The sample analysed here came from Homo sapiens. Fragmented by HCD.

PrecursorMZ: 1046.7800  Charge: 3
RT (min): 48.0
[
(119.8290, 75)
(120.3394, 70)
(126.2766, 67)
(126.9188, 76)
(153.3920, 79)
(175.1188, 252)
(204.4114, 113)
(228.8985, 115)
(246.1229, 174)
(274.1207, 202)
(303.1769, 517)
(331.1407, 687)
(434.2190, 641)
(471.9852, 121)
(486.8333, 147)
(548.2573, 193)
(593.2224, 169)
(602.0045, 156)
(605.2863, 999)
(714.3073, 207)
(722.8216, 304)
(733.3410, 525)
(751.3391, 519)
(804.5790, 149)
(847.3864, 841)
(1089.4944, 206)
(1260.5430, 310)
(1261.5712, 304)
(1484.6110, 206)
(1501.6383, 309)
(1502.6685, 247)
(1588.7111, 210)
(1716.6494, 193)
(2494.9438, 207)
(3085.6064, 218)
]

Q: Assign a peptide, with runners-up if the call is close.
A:
  SWGMMGMLASQQNQSGPSGNNQNQGNMQR: 99%

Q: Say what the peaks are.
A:
605.29 → y5
847.39 → y7
331.14 → b3
434.22 → y3
733.34 → y6
751.34 → y14 2+
303.18 → y2
1260.54 → y11
1501.64 → y14
722.82 → y13 2+
175.12 → y1
1588.71 → y15
714.31 → y13-NH3 2+
1484.61 → y14-NH3
1089.49 → y9
274.12 → b2
548.26 → y4
246.12 → a2
593.22 → b5

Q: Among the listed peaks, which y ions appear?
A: y1, y2, y3, y4, y5, y6, y7, y9, y11, y13, y14 and y15.

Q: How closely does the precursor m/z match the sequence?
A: m/z (calc) = 1046.7834; error = -3.3 ppm.

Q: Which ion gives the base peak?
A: The peak at m/z 605.2863 is y5: the last 5 residues (GNMQR), charge 1+.